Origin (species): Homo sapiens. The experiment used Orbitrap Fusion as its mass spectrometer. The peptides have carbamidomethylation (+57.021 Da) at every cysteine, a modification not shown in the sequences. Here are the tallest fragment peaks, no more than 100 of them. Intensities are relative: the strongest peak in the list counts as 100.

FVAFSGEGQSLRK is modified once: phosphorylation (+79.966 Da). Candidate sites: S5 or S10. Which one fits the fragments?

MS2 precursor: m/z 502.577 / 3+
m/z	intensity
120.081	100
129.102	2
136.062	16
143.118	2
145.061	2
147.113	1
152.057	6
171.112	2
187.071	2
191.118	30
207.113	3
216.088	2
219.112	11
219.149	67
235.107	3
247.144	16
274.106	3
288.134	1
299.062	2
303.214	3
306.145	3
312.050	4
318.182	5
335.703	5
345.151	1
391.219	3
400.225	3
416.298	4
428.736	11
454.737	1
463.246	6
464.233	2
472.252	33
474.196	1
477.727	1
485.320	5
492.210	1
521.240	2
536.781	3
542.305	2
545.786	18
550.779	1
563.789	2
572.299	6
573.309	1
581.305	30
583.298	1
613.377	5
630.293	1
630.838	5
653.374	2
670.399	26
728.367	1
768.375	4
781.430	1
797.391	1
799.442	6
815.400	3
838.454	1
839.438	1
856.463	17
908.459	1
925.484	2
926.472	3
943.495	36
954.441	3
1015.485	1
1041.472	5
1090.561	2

The modification lies on S10, hence FVAFSGEGQS[Phospho]LRK. Placement on S10 fits y4 at 583.298, y6 at 768.375 and y8 at 954.441; placement on S5 does not.

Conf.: secure
Marked peaks:
120.081: imm F
129.102: y1-H2O
143.118: internal VA-CO
145.061: internal SG
147.113: y1
171.112: internal VA
187.071: internal GE
191.118: internal AF-CO
207.113: internal FS-CO
219.112: internal AF
219.149: a2
235.107: internal FS
247.144: b2
274.106: internal SGE
288.134: internal AFS-H2O
303.214: y2
306.145: internal AFS
318.182: b3
335.703: y6-H3PO4++
400.225: y7-H3PO4++
416.298: y3
428.736: y8-H3PO4++
472.252: y9-H3PO4++
477.727: y8++
485.320: y4-H3PO4
521.240: y9++
545.786: y10-H3PO4++
581.305: y11-H3PO4++
583.298: y4
613.377: y5-H3PO4
630.293: y11++
630.838: y12-H3PO4++
670.399: y6-H3PO4
768.375: y6
799.442: y7-H3PO4
856.463: y8-H3PO4
943.495: y9-H3PO4
954.441: y8
1041.472: y9
1090.561: y10-H3PO4